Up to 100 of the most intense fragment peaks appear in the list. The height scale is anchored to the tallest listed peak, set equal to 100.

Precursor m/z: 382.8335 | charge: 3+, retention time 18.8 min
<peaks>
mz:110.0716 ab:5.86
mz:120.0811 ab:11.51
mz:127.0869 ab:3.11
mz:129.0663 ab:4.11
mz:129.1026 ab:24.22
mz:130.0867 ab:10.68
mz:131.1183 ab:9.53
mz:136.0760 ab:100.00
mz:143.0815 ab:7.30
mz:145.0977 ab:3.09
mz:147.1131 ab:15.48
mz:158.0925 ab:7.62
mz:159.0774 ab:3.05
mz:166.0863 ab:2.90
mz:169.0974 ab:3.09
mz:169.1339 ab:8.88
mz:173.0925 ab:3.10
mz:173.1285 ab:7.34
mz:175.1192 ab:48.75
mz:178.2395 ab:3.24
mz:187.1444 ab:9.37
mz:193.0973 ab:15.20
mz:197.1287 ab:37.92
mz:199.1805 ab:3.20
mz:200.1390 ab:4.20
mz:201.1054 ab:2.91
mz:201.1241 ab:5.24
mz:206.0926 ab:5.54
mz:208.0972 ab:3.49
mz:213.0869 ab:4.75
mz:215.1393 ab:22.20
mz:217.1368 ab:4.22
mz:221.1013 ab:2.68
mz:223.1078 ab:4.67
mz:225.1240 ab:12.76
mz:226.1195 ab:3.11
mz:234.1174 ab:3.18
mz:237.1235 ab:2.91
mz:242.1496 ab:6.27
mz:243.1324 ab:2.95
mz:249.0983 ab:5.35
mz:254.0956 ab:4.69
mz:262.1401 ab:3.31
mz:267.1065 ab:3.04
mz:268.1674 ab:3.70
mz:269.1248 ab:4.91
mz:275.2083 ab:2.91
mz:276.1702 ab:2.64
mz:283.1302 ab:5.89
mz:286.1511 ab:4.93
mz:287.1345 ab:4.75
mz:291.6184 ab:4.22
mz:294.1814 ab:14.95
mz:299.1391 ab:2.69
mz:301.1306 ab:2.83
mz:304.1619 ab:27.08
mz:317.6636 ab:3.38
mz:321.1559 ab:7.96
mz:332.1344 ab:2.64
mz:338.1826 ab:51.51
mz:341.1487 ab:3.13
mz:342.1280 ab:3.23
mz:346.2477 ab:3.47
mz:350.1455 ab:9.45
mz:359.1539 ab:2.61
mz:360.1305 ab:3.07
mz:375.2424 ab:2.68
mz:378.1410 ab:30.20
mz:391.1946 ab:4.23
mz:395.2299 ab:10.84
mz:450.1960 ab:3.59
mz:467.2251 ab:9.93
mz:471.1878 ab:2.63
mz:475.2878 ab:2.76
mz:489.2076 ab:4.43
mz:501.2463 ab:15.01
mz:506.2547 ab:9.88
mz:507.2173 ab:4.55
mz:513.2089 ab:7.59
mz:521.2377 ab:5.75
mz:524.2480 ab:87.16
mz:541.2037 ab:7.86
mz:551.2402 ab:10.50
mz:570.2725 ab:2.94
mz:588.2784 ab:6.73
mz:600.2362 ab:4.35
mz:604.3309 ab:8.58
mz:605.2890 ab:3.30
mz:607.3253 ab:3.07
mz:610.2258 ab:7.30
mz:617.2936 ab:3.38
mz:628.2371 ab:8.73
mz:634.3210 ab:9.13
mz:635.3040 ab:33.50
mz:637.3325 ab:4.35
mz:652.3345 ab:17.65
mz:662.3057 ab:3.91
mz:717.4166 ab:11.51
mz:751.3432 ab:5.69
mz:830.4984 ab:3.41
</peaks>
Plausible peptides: {"EEHYSYYR": "98%"}
Molecular formula: C52H67N13O17; Calculated monoisotopic mass: 1145.4778 Da; Bond coverage: 5 of 7; Measured neutral mass: 1145.479 Da; Residues the ladder does not order: E1-H3
Fragment matches:
imm. Y: 136.0760
y2+: 338.1826
y1+: 175.1192
b3-H2O+: 378.1410
y3+: 501.2463
b5-H2O+: 628.2371
y2-NH3+: 321.1559
b4-H2O+: 541.2037
y1-NH3+: 158.0925
y4+: 588.2784
imm. H: 110.0716
y5+: 751.3432
y4-H2O+: 570.2725
Likely interfering peptide: AAATIIEEAKK [z=3] - b2+ 143.0815, y1+ 147.1131, y2+ 275.2083, y3+ 346.2477, y4+ 475.2878, y5+ 604.3309, y6+ 717.4166, y7+ 830.4984

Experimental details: Sampled organism(s): Moorella thermoacetica ATCC 39073. The peptides result from digestion with trypsin. For these measurements the instrument was Orbitrap Fusion Lumos and fragmentation was done by HCD.